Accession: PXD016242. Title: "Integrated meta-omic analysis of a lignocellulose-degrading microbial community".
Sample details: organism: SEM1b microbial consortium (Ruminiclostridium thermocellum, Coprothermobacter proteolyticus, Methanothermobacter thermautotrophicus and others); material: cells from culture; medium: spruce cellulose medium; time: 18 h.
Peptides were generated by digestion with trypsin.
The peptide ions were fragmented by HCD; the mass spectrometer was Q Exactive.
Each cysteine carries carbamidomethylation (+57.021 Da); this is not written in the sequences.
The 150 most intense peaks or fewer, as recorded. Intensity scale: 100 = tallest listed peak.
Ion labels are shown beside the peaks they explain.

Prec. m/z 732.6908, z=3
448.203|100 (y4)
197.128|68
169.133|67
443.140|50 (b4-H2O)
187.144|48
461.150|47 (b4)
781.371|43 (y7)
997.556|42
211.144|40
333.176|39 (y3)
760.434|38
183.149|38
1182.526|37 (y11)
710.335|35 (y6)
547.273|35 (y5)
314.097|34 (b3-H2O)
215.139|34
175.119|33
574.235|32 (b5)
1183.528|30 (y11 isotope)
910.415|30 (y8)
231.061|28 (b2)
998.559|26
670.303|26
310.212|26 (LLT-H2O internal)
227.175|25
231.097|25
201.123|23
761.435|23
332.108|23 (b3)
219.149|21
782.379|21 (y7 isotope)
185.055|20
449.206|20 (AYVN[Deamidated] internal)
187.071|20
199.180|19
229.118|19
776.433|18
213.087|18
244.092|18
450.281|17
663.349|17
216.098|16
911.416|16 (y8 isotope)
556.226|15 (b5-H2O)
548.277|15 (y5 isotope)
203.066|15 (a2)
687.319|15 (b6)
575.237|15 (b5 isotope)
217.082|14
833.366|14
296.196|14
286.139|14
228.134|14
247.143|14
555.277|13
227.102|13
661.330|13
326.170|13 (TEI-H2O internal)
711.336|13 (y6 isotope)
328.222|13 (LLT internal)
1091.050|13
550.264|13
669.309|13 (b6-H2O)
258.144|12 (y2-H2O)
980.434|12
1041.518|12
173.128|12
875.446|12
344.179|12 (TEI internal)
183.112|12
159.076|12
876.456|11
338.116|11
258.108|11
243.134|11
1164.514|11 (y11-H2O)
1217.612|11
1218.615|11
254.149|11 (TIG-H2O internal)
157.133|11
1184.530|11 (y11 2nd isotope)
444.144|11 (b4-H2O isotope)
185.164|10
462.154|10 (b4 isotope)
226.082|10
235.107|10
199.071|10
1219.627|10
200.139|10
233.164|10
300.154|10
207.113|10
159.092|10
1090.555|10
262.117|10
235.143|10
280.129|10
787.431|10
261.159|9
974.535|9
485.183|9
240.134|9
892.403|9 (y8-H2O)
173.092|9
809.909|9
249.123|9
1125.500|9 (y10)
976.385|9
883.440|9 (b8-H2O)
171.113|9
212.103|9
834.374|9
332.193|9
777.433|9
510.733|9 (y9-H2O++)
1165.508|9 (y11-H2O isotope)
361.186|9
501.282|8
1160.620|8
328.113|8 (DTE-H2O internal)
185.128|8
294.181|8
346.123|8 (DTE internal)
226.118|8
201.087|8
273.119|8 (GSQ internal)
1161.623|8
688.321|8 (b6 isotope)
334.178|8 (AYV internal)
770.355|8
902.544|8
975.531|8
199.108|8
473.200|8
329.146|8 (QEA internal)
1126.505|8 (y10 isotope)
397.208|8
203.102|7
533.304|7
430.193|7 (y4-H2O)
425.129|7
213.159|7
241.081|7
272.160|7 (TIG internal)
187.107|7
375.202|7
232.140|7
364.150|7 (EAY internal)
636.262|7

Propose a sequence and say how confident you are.
#1 DDTEILLTIGSQEAYVN[Deamidated]GEK (0.99)

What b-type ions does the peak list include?
b2, b3, b4, b5 and b6.

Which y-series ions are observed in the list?
y3, y4, y5, y6, y7, y8, y10 and y11.

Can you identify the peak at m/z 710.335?
That's y6 at m/z 710.335, in other words the last 6 residues (YVNGEK), charge 1+.